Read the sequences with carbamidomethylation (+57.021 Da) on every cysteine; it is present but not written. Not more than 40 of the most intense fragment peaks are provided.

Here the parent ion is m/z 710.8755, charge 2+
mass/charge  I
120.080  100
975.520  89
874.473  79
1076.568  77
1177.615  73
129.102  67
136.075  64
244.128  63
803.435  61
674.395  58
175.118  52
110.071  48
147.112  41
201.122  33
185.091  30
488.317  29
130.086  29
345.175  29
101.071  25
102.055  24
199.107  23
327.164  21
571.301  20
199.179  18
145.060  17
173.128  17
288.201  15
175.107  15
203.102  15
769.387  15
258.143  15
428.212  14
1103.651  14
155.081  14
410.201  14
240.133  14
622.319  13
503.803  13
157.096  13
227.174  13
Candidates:
1. SGVTTTAEWSLLR (0.99)
Chemical formula: C62H101N17O21; Calculated monoisotopic mass: 1419.7358 Da; Mass error: +0.5 ppm; Matched intensity: 69%; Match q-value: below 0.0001; Protein match: Si:ch211-210b2.2 (LOC115569421, A0A671TIB5); Location: 646-658
Peak identities:
102.055  imm. E
129.102  int GV-CO
145.060  b2
157.096  int GV
173.128  int VT-CO
175.107  int TT-CO
175.118  y1
185.091  int TT-H2O
199.179  int LL-CO
201.122  int VT
203.102  int TT
227.174  int LL
240.133  int GVT-H2O
244.128  b3
258.143  int GVT
288.201  y2
327.164  b4-H2O
345.175  b4
428.212  b5-H2O
488.317  y4
674.395  y5
803.435  y6
874.473  y7
975.520  y8
1076.568  y9
1177.615  y10

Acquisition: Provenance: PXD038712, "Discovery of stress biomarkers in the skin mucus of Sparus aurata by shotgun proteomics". The sample derives from Sparus aurata. Experimental condition: material: skin mucus; treatment: hypoxia. The proteins underwent trypsin digestion. Instrument of acquisition: Q Exactive.